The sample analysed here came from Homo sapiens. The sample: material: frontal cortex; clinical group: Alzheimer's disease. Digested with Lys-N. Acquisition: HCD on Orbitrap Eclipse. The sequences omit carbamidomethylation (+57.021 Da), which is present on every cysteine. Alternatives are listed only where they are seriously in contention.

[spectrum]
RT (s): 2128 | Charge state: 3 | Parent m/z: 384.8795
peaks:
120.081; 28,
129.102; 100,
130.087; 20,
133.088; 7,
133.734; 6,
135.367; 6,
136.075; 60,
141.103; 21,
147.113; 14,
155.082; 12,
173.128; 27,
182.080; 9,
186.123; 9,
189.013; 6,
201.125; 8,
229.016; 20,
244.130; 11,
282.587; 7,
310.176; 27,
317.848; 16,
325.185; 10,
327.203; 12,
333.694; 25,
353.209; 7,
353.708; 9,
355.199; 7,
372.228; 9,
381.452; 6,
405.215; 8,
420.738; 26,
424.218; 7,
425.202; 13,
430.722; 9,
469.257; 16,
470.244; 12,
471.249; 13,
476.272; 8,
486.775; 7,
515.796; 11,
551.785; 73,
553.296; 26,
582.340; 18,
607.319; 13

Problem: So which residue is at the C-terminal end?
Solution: Lysine (K).

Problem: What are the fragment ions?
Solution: 147.11: y1 +K | 310.18: y2 +Y | 333.69: y6^2 | 129.10: b2^2 +KK | 372.23: b3 +D | 244.13: b4^2 +D | 130.09: y1-17 | 325.19: y6-17^2 | 355.20: b3-17 | 136.08: imm Y

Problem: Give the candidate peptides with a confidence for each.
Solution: KKDDAITAYK
Assignment confidence: 0.90
Alternatives: KDKDEYVKK 0.05
Different peptides fit this precursor.

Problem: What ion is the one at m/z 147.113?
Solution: Peak at m/z 147.113, assigned y1: the last residue (K), charge 1+.

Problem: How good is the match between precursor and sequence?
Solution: Calc. m/z 384.8802, error -1.7 ppm.

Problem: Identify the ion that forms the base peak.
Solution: The signal at m/z 129.102 corresponds to b2^2, namely the first 2 residues (KK), charge 2+.

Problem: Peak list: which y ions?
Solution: y1, y2 and y6.